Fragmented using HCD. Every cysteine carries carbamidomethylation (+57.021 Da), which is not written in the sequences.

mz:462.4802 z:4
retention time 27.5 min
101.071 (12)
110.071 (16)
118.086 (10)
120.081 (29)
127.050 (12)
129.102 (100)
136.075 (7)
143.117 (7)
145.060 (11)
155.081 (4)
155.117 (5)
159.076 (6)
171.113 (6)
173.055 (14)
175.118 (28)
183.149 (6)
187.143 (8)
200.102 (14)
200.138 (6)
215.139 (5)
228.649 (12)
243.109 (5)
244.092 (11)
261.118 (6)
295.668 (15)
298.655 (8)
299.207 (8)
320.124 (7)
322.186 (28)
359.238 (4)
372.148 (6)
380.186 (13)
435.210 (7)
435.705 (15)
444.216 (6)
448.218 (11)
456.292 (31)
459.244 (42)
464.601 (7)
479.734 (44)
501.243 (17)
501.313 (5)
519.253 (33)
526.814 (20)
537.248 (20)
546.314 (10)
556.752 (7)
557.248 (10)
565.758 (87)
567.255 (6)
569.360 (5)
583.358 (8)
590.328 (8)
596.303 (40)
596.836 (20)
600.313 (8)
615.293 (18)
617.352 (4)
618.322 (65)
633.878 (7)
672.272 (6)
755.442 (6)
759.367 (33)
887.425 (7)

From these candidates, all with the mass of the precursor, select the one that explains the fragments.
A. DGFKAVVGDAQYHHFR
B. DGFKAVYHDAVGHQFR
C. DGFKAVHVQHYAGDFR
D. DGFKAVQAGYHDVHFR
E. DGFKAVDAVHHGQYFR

Option A, DGFKAVVGDAQYHHFR.

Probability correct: 0.99
Peak assignments: 101.07 [immonium Q], 110.07 [immonium H], 120.08 [immonium F], 136.08 [immonium Y], 143.12 [internal-AV-CO], 145.06 [a2], 171.11 [internal-AV], 173.06 [b2], 175.12 [y1], 200.10 [internal-AQ], 200.14 [internal-KA], 244.09 [internal-GDA], 298.66 [y4(2+)], 299.21 [internal-KAV], 320.12 [b3], 322.19 [y2], 372.15 [internal-GDAQ], 380.19 [y5(2+)], 435.71 [y6-NH3(2+)], 444.22 [y6(2+)], 448.22 [b4], 459.24 [y3], 479.73 [y7(2+)], 501.24 [b5-H2O], 519.25 [b5], 537.25 [y8(2+)], 556.75 [y9-H2O(2+)], 557.25 [y9-NH3(2+)], 565.76 [y9(2+)], 590.33 [a6], 596.30 [y4], 600.31 [b6-H2O], 615.29 [y10(2+)], 618.32 [b6], 759.37 [y5], 887.43 [y6]